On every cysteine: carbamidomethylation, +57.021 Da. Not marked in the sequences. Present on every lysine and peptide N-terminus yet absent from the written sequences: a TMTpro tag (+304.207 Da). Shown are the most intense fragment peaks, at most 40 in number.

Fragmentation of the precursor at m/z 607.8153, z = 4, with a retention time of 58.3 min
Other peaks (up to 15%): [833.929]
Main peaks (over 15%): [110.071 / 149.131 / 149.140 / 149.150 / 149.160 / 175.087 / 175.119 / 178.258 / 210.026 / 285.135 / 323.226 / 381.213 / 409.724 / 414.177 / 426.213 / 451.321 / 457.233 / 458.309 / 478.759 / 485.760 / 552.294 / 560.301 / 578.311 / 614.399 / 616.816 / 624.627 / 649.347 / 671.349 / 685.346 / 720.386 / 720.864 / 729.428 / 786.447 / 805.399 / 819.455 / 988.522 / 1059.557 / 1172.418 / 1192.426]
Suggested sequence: DGTAAVHFEHAW[+15.9949]GDGVAVLR
Confidence: 90%
Modified residues: oxidation on W12
Formula: C102[13C]7H163N29[15N]2O32
Intensity explained: 69%
Backbone bonds with an ion: 15 of 19
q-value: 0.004
Organism: Mus musculus
Precursor neutral mass: 2427.232 Da
Peak assignments: 110.071 (immonium H) | 175.119 (y1) | 285.135 (internal HF) | 414.177 (internal HFE) | 457.233 (b10+++) | 458.309 (y4) | 478.759 (b7++) | 485.760 (y9-H2O++) | 552.294 (b8++) | 560.301 (b3-H2O) | 578.311 (b3) | 614.399 (y6) | 616.816 (b9++) | 624.627 (b15+++) | 649.347 (b4) | 685.346 (b10++) | 720.386 (b5) | 720.864 (b11++) | 729.428 (y7) | 786.447 (y8) | 805.399 (y14++) | 819.455 (b6) | 988.522 (y9) | 1059.557 (y10)

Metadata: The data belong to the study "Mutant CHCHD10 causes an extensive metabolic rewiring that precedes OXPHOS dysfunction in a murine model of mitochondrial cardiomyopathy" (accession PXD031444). The origin of the sample is Mus musculus. Sample conditions: material: heart. Enzymatic digestion was performed using trypsin. For these measurements the instrument was Orbitrap Fusion Lumos and fragmentation was done by HCD.